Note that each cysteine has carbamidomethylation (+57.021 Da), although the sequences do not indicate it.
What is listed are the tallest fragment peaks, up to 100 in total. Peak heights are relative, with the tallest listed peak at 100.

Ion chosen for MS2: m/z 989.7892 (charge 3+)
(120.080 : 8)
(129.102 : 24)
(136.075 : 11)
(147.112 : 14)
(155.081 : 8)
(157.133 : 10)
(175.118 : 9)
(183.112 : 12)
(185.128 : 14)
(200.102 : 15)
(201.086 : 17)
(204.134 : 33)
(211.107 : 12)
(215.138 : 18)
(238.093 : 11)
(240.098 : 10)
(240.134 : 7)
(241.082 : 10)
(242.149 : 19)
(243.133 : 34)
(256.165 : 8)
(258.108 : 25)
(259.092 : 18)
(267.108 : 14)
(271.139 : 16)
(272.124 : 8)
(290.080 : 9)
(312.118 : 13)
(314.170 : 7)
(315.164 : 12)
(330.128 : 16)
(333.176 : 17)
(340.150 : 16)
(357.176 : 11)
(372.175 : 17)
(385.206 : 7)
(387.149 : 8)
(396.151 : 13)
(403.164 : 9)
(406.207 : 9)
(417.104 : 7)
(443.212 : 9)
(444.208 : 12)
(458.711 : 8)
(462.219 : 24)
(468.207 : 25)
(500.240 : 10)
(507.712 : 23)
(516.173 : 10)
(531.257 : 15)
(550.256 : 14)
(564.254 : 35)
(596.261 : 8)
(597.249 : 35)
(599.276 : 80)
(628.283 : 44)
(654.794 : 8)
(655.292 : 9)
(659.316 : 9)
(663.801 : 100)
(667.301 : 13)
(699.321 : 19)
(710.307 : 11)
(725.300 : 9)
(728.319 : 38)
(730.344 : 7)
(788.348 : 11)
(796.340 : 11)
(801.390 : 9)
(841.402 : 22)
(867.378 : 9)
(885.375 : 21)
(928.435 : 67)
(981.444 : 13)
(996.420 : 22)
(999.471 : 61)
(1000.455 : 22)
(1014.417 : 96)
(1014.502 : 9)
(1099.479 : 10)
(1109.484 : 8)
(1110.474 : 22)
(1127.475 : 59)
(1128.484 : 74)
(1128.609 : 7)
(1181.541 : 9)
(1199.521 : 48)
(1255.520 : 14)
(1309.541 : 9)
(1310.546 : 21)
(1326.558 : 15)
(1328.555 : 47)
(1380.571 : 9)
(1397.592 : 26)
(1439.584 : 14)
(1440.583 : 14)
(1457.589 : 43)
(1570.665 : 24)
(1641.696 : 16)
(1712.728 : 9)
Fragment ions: y1 = 147.112, y2 = 204.134, y3 = 333.176, y4 = 462.219, y5 = 599.276, y6 = 728.319, y7 = 841.402, y8 = 928.435, y9 = 999.471, y9^2 = 500.240, b2 = 211.107, b3 = 340.150, b4 = 468.207, b5 = 597.249, b7 = 885.375, b8 = 1014.417, b8^2 = 507.712, b9^2 = 564.254, b10^2 = 628.283, b11^2 = 663.801, b12^2 = 699.321, y1-18 = 129.102, y3-18 = 315.164, y4-18 = 444.208, y6-18 = 710.307, y11-18 = 1181.541, b9-18 = 1109.484, b9-17 = 1110.474, b11-18^2 = 654.794, b11-17^2 = 655.292, a2 = 183.112, int(AL-28) = 157.133, int(AL) = 185.128, int(QA) = 200.102, int(EA) = 201.086, int(EI-28) = 215.138, int(EQ-18) = 240.098, int(EE-18) = 241.082, int(IQ) = 242.149, int(EI) = 243.133, int(AAL) = 256.165, int(EQ) = 258.108, int(EE) = 259.092, int(EH) = 267.108, int(QAA) = 271.139, int(AEA) = 272.124, int(CE) = 290.080, int(EEA-18) = 312.118, int(ALE) = 314.170, int(EEA) = 330.128, int(VEQ) = 357.176, int(LEE) = 372.175, int(AALE) = 385.206, int(EQE) = 387.149, int(EHE) = 396.151, int(CEI) = 403.164, int(ALEE) = 443.212, int(KCEI) = 531.257
Ranking:
1. (pyro)-QVEQEKCEIQAALEEAEASLEHEEGK (50%)
2. (pyro)-QVEQEKCELQAALEEAEASLEHEEGK (50%)
Precursor neutral mass: 2966.346 Da

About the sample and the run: The sample material stems from Homo sapiens. Conditions of this sample: clinical group: histologically normal; time: fetal; material: liver; extract: basic reversed-phase peptide fractionation; method: basic reversed-phase fractionation, LTQ Orbitrap Elite; fraction: 15. Enzyme used for proteolysis: trypsin. These are HCD spectra.